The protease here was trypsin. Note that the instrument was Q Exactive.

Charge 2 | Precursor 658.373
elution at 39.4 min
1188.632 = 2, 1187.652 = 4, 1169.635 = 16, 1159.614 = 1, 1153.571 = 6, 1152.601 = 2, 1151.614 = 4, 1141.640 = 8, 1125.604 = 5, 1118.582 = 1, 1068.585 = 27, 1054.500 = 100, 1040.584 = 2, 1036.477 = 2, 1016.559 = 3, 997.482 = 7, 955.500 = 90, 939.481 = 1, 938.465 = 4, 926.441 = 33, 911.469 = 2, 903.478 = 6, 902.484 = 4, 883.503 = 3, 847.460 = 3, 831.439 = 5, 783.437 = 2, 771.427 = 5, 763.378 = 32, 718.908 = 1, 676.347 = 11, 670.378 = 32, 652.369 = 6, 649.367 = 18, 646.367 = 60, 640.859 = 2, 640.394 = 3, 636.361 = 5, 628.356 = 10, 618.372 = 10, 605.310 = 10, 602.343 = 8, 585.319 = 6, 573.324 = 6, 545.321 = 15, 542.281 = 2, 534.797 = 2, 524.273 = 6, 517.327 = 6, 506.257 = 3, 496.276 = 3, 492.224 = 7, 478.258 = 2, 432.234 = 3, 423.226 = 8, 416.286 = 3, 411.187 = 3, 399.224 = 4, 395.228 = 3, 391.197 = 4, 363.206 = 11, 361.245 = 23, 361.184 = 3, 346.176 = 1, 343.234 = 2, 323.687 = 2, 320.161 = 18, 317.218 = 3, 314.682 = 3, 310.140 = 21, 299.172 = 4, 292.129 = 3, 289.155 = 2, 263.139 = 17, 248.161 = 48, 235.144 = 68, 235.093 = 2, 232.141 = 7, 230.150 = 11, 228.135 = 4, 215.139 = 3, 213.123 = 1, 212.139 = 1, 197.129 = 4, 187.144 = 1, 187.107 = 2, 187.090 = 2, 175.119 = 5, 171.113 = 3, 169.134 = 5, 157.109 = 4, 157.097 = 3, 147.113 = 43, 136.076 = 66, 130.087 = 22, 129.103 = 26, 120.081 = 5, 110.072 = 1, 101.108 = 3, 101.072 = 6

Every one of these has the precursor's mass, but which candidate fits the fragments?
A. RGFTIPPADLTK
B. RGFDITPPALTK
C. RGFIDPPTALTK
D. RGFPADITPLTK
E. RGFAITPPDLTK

E: RGFAITPPDLTK.

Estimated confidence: 0.99
Peak identities: 147.11 -> y1, 248.16 -> y2, 361.25 -> y3, 573.32 -> y5, 670.38 -> y6, 771.43 -> y7, 432.23 -> b4, 545.32 -> b5, 646.37 -> b6, 323.69 -> b6(2+), 955.50 -> b9, 478.26 -> b9(2+), 1068.59 -> b10, 534.80 -> b10(2+), 1169.64 -> b11, 585.32 -> b11(2+), 129.10 -> y1-H2O, 130.09 -> y1-NH3, 230.15 -> y2-H2O, 343.23 -> y3-H2O, 652.37 -> y6-H2O, 628.36 -> b6-H2O, 314.68 -> b6-H2O(2+), 363.21 -> b7-H2O(2+), 938.47 -> b9-NH3, 1151.61 -> b11-H2O, 1152.60 -> b11-NH3, 517.33 -> a5, 618.37 -> a6, 1040.58 -> a10, 1141.64 -> a11, 649.37 -> precursor-H2O(2+), 187.14 -> int(IT-CO), 197.13 -> int(IT-H2O), 215.14 -> int(IT), 310.14 -> int(PPD), 411.19 -> int(TPPD), 423.23 -> int(PPDL), 524.27 -> int(PPDLT), 101.11 -> imm K, 120.08 -> imm F, 939.48 -> b9-NH3 13C
Probably mixed in: YVGAYSALMEGR, 2+, precursor 658.82. Ions: 175.12 -> y1, 232.14 -> y2, 263.14 -> b2, 320.16 -> b3, 361.18 -> y3, 391.20 -> b4, 492.22 -> y4, 605.31 -> y5, 676.35 -> y6, 763.38 -> y7, 926.44 -> y8, 997.48 -> y9, 1054.50 -> y10, 1153.57 -> y11